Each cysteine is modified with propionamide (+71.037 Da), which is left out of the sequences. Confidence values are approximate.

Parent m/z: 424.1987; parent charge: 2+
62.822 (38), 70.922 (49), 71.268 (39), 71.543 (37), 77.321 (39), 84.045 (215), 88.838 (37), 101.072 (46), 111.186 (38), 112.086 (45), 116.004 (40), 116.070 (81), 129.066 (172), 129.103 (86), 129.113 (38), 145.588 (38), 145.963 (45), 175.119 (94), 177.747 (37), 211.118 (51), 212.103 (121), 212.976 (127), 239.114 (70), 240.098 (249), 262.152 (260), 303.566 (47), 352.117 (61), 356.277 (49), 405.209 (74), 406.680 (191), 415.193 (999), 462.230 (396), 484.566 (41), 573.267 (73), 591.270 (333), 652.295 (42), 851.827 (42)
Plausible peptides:
1. QQEGE(+14.02)SR 0.90
Mods: methylation on E5
Precursor error: -0.4 ppm
Intensity explained: 65%
Bonds covered: 5 of 6
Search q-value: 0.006
Annotated peaks:
* 84.045 = immonium E-H2O
* 101.072 = a1
* 112.086 = immonium R-NH3
* 129.113 = immonium R
* 175.119 = y1
* 239.114 = b2-H2O
* 240.098 = b2-NH3
* 262.152 = y2
* 405.209 = y3
* 415.193 = precursor-H2O++
* 462.230 = y4
* 573.267 = y5-H2O
* 591.270 = y5

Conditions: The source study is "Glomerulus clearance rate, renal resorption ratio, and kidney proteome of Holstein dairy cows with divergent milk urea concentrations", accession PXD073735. Sample: Bos taurus. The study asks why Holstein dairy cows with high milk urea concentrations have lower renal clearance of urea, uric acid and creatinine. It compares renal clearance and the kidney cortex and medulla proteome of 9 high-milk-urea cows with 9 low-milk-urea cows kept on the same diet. Sample conditions: strain: German Holstein; material: kidney cortex and medulla; medium: total mixed ration, 15% crude protein. Digestion enzyme: trypsin. Instrument for these spectra: Q Exactive HF.